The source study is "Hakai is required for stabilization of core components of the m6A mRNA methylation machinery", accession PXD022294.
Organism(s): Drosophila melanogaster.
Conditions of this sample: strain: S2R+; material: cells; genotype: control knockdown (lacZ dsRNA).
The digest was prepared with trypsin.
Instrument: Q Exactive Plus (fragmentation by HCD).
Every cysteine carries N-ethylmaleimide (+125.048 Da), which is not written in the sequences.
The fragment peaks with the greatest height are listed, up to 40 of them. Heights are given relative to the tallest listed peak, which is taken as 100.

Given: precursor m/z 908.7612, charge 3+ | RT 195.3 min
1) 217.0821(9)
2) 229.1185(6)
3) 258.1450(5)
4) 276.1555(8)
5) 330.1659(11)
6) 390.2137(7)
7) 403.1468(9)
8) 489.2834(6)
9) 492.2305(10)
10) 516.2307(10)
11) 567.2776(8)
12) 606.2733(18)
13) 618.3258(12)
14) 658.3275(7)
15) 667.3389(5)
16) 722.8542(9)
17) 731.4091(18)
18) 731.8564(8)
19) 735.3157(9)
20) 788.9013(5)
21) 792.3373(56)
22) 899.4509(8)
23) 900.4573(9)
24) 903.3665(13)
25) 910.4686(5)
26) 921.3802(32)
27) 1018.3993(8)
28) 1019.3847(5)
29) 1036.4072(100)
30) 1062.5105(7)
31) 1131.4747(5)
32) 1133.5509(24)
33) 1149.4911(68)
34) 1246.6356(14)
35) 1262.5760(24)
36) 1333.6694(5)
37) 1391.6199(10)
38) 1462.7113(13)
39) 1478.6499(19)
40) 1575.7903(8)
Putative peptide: FNKVEISDEALSELLDEGENSEEK, very high
Elemental formula: C115H182N28O48
Calculated mass: 2723.2661 Da
Precursor error: -1.6 ppm
Explained intensity: 94%
Protein match: Organic cation transporter-like protein (Orct2, Q95R48)
Residues: 290-313
Species: Drosophila melanogaster
Observed mass: 2723.262 Da
Annotated peaks: 217.0821 int SE, 229.1185 int VE, 258.1450 y2-18, 276.1555 y2, 330.1659 int EIS, 390.2137 b3, 403.1468 int SDEA, 489.2834 b4, 492.2305 y4, 567.2776 b10^2, 606.2733 y5, 618.3258 b5, 658.3275 b12-18^2, 667.3389 b12^2, 722.8542 b13-18^2, 731.4091 b6, 731.8564 b13^2, 735.3157 y6, 792.3373 y7, 903.3665 y8-18, 921.3802 y8, 1018.3993 y9-18, 1019.3847 y9-17, 1036.4072 y9, 1062.5105 b9, 1131.4747 y10-18, 1133.5509 b10, 1149.4911 y10, 1246.6356 b11, 1262.5760 y11, 1333.6694 b12, 1391.6199 y12, 1462.7113 b13, 1478.6499 y13, 1575.7903 b14